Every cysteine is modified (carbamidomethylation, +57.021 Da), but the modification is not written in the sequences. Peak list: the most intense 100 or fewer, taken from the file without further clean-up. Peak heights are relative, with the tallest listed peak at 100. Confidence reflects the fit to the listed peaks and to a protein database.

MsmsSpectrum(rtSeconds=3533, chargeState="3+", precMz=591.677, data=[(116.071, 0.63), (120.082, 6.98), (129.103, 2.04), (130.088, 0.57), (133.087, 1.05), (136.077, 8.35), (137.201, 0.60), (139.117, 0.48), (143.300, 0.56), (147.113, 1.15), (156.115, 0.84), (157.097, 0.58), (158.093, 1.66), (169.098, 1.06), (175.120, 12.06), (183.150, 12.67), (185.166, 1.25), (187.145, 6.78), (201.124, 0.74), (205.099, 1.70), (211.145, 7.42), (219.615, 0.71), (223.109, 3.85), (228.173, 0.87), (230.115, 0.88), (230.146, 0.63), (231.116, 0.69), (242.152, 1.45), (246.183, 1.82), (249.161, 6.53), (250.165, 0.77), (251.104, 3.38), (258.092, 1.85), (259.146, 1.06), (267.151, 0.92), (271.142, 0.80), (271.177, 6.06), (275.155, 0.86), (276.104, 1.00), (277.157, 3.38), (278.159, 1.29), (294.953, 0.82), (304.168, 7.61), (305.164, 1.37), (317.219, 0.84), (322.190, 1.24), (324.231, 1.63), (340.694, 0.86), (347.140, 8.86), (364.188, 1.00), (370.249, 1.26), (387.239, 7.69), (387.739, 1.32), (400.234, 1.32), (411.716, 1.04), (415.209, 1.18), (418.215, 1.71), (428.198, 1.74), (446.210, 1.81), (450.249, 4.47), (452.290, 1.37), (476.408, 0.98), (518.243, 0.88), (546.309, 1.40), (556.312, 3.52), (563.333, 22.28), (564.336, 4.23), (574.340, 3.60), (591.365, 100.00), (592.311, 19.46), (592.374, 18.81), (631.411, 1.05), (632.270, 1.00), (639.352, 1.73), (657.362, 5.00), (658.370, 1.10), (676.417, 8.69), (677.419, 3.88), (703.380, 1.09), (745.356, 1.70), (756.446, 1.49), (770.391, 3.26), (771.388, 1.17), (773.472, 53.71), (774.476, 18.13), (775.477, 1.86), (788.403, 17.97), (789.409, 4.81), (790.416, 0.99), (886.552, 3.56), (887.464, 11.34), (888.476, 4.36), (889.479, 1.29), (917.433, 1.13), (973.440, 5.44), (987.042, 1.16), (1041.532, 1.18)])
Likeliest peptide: KQLADTMVLPIIQFR, probability 99%
PTMs: none | Calculated monoisotopic mass: 1772.0019 Da | Intensity explained: 49% | Protein's organism: Homo sapiens | Order not shown by the fragments: K1-L3, A4-D5
Peak identities: 120.082 -> imm(F) | 158.093 -> y1-NH3+ | 175.120 -> y1+ | 183.150 -> LP-CO internal | 211.145 -> LP internal | 231.116 -> MV internal | 242.152 -> QL internal | 305.164 -> y2-NH3+ | 322.190 -> y2+ | 324.231 -> LPI internal | 370.249 -> b3+ | 387.239 -> y6++ | 387.739 -> y6++ isotope | 450.249 -> y3+ | 452.290 -> PIIQ internal | 546.309 -> y4-NH3+ | 556.312 -> b5+ | 563.333 -> y4+ | 564.336 -> y4+ isotope | 639.352 -> b6-H2O+ | 657.362 -> b6+ | 658.370 -> b6+ isotope | 676.417 -> y5+ | 677.419 -> y5+ isotope | 756.446 -> y6-NH3+ | 770.391 -> b7-H2O+ | 771.388 -> b7-H2O+ isotope | 773.472 -> y6+ | 774.476 -> y6+ isotope | 775.477 -> y6+ 2nd isotope | 788.403 -> b7+ | 789.409 -> b7+ isotope | 790.416 -> b7+ 2nd isotope | 886.552 -> y7+ | 887.464 -> b8+ | 888.476 -> b8+ isotope | 889.479 -> b8+ 2nd isotope

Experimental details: The sample originates from Homo sapiens. Which fragmentation method? HCD.